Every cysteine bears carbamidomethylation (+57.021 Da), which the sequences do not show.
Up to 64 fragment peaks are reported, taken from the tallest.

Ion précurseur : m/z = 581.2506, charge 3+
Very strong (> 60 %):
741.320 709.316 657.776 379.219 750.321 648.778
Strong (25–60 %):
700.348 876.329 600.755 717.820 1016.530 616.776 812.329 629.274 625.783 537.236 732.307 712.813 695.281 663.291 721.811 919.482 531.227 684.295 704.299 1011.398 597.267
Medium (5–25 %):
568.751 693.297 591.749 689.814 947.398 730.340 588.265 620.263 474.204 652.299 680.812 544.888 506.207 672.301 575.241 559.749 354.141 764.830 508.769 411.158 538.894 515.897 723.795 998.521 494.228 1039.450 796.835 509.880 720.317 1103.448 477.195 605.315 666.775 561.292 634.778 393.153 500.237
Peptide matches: unidentified
Observed mass: 1740.730 Da

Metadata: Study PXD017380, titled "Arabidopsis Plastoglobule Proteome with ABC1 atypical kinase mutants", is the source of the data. Sample from Arabidopsis thaliana. Sample details: strain: Col-0; time: 2.5 weeks growth; medium: soil, 16 hour photoperiod. The peptides come from proteins digested with trypsin. The spectra were recorded on Q Exactive.